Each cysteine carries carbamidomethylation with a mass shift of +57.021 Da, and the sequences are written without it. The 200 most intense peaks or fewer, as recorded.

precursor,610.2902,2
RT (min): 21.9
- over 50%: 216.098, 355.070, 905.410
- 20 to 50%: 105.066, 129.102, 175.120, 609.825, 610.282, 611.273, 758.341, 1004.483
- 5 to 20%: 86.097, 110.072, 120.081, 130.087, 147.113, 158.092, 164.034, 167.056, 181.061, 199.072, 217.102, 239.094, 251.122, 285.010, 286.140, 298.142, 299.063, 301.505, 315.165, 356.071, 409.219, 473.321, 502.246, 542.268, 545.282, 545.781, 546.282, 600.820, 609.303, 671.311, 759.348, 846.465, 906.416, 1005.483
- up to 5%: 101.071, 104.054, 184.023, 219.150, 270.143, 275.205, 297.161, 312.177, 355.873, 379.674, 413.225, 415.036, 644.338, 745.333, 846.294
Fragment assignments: [(175.120, "y1+ +R"), (312.177, "y2+ +H"), (413.225, "y3+ +T"), (542.268, "y4+ +E"), (671.311, "y5+ +E"), (758.341, "y6+ +S"), (379.674, "y6++"), (905.410, "y7+ +F"), (1004.483, "y8+ +V"), (216.098, "b2+ +SQ"), (315.165, "b3+ +V"), (158.092, "y1-NH3+"), (199.072, "b2-NH3+"), (298.142, "b3-NH3+"), (101.071, "imm Q"), (110.072, "imm H"), (120.081, "imm F"), (217.102, "b2+ 13C"), (759.348, "y6+ 13C"), (906.416, "y7+ 13C"), (1005.483, "y8+ 13C")]
Sequence: SQVFSEETHR
How sure: secure
Modified residues: none
Calculated mass: 1218.5629 Da
Intensity explained: 45%
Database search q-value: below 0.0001
Source protein: DUF4287 domain-containing protein (OGH68_14180, A0ABY6I9V4)
Location: 2-11
Order not fixed by the main ion series: S1-Q2

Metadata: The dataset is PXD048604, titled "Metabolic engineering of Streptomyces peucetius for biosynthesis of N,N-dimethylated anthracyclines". Species sampled: Streptomyces peucetius subsp. caesius. Cleaved with trypsin. Acquired on Q Exactive HF with HCD.